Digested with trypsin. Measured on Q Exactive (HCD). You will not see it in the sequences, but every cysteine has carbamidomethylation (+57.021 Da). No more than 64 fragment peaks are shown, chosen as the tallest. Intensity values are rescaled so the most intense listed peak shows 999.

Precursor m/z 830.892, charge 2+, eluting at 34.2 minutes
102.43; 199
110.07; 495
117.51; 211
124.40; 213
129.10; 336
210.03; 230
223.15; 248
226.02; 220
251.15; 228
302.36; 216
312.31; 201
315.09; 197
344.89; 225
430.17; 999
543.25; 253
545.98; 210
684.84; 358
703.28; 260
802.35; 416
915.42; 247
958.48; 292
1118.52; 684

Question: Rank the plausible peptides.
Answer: YEHLCVINEQNNK
Probability: 99%
Lower-ranked matches: nothing close

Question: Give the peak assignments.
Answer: 958.48 = y8; 1118.52 = y9 +C; 684.84 = y11^2 +HL; 430.17 = b3 +YEH; 543.25 = b4 +L; 703.28 = b5 +C; 802.35 = b6 +V; 915.42 = b7 +I; 129.10 = y1-18; 223.15 = internal-HL-28; 251.15 = internal-HL; 110.07 = imm. H

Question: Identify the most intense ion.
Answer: Ion: b3. m/z: 430.17. Corresponds to the first 3 residues (YEH), charge 1+.

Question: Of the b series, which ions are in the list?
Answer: b3, b4, b5, b6 and b7.

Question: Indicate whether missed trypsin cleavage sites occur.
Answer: Count: 0.

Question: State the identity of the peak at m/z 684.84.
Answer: The peak at m/z 684.84 belongs to y11^2, i.e. the last 11 residues (HLCVINEQNNK), charge 2+.